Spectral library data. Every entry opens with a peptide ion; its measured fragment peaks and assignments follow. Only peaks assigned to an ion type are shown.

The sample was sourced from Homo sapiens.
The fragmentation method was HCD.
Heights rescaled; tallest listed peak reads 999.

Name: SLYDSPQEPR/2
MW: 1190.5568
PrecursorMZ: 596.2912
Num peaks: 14
136.077 448 imm Y
173.130 999 a2
175.120 54 y1
201.125 278 b2
251.104 69 internal YD-CO
272.174 582 y2
279.100 158 internal YD
348.178 72 y6-H2O^2+
401.221 57 y3
529.277 64 y4
626.333 555 y5
713.362 821 y6
828.388 446 y7
991.458 359 y8
Chance of being right: 99%

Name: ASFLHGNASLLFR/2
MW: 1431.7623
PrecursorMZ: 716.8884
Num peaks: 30
110.072 530 imm H
120.081 748 imm F
172.072 42 internal GN
175.119 157 y1
186.087 57 internal NA
195.088 54 internal HG
251.150 85 internal LH
288.134 551 b3-H2O
305.161 49 y2-NH3
306.144 266 b3
322.186 54 y2
391.234 73 a4
419.228 45 b4
435.276 54 y3
499.270 42 y9-NH3^2+
507.777 787 y9^2+
528.292 188 a5
556.287 182 b5
564.320 126 y10^2+
613.307 41 b6
635.386 69 y5
637.853 106 y11^2+
706.430 80 y6
707.882 135 prec-H2O^2+
708.381 189 prec-NH3^2+
820.467 135 y7
877.488 999 y8
998.508 43 b10
1014.553 572 y9
1127.641 86 y10
Chance of being right: 99%

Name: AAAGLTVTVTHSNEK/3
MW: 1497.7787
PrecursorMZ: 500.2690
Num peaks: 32
102.056 280 imm E
110.072 129 imm H
115.087 989 a2
129.103 550 y1-H2O
130.087 301 y1-NH3
143.082 999 b2
143.118 203 internal GL-CO
147.113 567 y1
171.113 109 internal GL
173.129 525 internal TV-CO
183.113 91 internal TV-H2O
201.124 329 internal TV
214.119 108 b3
242.151 137 internal AGL
254.152 140 internal GLT-H2O
272.161 148 internal GLT
343.197 122 internal AGLT
458.229 216 y8^2+
477.231 192 y4
507.766 200 y9^2+
549.277 112 y10-H2O^2+
558.291 311 y10^2+
596.270 131 y5-H2O
614.293 246 y5
634.335 100 y12-H2O^2+
643.346 263 y12^2+
678.857 209 y13^2+
715.337 439 y6
814.404 242 y7
915.456 831 y8
1014.524 248 y9
1115.577 159 y10
Chance of being right: 99%

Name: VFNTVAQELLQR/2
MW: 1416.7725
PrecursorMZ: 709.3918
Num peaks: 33
120.081 197 imm F
171.112 16 internal VA
175.119 61 y1
188.103 16 internal NT-CO
198.087 18 internal NT-H2O
216.098 65 internal NT
219.148 229 a2
247.144 134 b2
262.117 43 internal FN
286.150 17 y2-NH3
297.155 59 internal NTV-H2O
303.177 87 y2
315.165 28 internal NTV
345.156 71 internal FNT-H2O
361.186 48 b3
363.165 46 internal FNT
416.261 55 y3
444.223 168 b4-H2O
462.234 85 b4
529.347 75 y4
543.289 56 b5-H2O
577.319 22 y10-H2O^2+
614.330 15 b6-H2O
658.383 124 y5
768.424 151 y6-H2O
786.443 207 y6
840.467 19 y7-NH3
857.479 999 y7
956.547 267 y8
1057.592 164 y9
1153.633 45 y10-H2O
1154.615 60 y10-NH3
1171.635 230 y10
Chance of being right: 99%

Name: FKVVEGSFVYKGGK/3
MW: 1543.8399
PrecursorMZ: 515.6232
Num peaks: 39
120.081 577 imm F
129.103 999 y1-H2O
136.076 108 imm Y
147.113 62 y1
171.150 380 internal VV-CO
199.145 198 internal VV
201.124 73 internal VE-CO
229.119 72 internal VE
261.156 176 y3
276.172 185 b2
292.165 69 internal YK
328.189 43 internal VVE
357.229 23 b3-H2O
375.240 142 b3
389.254 122 y4
399.731 47 y7^2+
466.600 47 y13^3+
466.936 51 y13^3+ isotope
471.757 80 y9^2+
527.273 76 y10-H2O^2+
536.276 90 y10^2+
536.780 104 y10^2+ isotope
552.318 426 y5
585.815 164 y11^2+
586.314 189 y11^2+ isotope
635.350 168 y12^2+
635.850 176 y12^2+ isotope
651.387 229 y6
699.390 25 y13^2+
729.391 22 b7-H2O
747.408 92 b7
798.453 107 y7
885.483 59 y8
886.483 61 y8 isotope
894.473 63 b8
942.509 155 y9
1053.543 50 y10-H2O
1054.540 58 y10-NH3
1071.551 249 y10
Chance of being right: 99%

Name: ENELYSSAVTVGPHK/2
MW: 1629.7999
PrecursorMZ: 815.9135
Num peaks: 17
110.072 96 imm H
129.103 133 y1-H2O
136.077 651 imm Y
226.084 207 b2-H2O
244.094 193 b2
266.163 82 y2-H2O
284.174 114 y2
292.142 166 internal GPH
381.227 313 y3
438.250 840 y4
537.320 356 y5
638.370 655 y6
737.436 399 y7
808.475 354 y8
895.506 432 y9
982.538 999 y10
1145.608 526 y11
Chance of being right: 99%